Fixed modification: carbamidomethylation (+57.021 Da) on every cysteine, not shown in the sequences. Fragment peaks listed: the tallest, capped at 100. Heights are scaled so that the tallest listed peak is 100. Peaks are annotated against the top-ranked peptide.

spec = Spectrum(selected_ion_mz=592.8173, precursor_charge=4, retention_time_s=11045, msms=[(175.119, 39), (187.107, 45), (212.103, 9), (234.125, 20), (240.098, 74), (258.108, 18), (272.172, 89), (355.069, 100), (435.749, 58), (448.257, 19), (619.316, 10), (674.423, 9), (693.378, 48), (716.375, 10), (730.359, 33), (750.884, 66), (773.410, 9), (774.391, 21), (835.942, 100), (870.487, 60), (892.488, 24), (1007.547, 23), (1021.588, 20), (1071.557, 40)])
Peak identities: 175.119 -> y(1), 240.098 -> b(2)-H2O, 258.108 -> b(2), 435.749 -> y(8)²⁺, 693.378 -> y(13)²⁺, 750.884 -> y(14)²⁺, 835.942 -> y(16)²⁺, 870.487 -> y(8), 892.488 -> y(17)²⁺, 1007.547 -> y(9)
Possible identities:
1) EQIDVLGLDGAHIHPGMSLPLR (tentative, 45%)
2) EQIDVLGLDGAHLHPGMSLPLR (tentative, 45%)
The I/L forms fit the peaks equally well.
Measured neutral mass: 2367.240 Da

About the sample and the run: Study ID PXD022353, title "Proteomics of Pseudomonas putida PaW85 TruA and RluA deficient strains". Sampled organism(s): Pseudomonas putida KT2440. Sample conditions: strain: PaW85 (KT2440 isogenic); material: whole cells; genotype: rluA deletion; medium: M9 glucose + casamino acids; time: mid-log phase. Proteins were cut into peptides with trypsin. Source instrument: LTQ Orbitrap XL.